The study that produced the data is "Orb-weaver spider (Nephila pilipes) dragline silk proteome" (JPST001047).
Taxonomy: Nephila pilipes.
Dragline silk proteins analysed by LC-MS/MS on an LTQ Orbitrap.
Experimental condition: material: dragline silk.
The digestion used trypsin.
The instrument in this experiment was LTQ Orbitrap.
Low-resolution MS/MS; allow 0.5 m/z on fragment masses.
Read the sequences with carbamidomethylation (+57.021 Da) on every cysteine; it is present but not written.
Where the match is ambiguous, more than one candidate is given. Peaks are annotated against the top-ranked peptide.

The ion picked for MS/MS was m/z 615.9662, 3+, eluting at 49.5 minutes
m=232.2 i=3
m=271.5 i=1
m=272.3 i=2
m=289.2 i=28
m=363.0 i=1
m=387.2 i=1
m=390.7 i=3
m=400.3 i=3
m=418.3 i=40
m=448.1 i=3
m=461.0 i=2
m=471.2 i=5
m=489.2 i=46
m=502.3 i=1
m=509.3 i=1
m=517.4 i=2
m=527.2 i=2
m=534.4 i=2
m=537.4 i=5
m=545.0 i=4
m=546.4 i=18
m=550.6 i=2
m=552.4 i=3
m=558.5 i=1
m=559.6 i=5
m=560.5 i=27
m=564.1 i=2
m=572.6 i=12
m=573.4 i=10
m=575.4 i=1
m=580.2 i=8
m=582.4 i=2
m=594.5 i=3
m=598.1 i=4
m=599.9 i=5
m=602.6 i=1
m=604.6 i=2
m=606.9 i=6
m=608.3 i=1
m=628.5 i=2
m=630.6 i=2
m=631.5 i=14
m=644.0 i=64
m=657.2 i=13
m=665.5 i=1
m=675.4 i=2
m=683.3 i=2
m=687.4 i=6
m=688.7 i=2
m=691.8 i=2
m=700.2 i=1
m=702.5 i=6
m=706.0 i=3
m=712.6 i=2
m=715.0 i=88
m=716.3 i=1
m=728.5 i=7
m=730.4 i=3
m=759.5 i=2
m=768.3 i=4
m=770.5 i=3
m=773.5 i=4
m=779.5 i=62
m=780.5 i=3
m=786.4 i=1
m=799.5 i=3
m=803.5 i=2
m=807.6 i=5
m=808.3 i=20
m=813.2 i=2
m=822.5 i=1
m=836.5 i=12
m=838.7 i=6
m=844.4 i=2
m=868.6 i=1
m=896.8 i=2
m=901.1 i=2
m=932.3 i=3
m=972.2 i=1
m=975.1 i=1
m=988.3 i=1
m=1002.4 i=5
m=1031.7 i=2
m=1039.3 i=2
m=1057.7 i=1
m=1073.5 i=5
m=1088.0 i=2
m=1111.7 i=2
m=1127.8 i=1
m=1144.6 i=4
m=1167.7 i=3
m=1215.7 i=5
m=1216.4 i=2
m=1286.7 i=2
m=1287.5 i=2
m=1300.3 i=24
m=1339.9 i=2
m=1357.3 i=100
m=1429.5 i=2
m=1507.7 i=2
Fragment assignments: y2 232.2; y3 289.2; y4 418.3; y5 489.2; y6 560.5; y7 631.5; y8 702.5; y9 773.5; y15++ 594.5; y19++ 728.5; y21++ 838.7; b5 448.1; b13 1002.4; b14 1073.5; b14++ 537.4; b15 1144.6; b15++ 572.6; b16 1215.7; b17 1286.7; b17++ 644.0; b19++ 715.0; b20++ 779.5; b21++ 808.3; b22++ 836.5; y4-H2O 400.3; y5-H2O 471.2; b19-H2O++ 706.0; b20-H2O++ 770.5
Peptide call: GIGYGPGGGSGAAAAAAAAEGGR
P(correct): 0.99
Mods: none
Chemical formula: C76H120N26O28
Calculated mass: 1844.8765 Da
Mass error: +0.1 ppm
Matched intensity: 60%
Bond coverage: 14 of 22
Source protein: Major ampullate spidroin 3B variant 1 (MaSp3B1, A0A8X6QY90)
Measured neutral mass: 1844.877 Da
Order not fixed by the main ion series: G1-I2, G3-Y4, P6-G8, G9-A13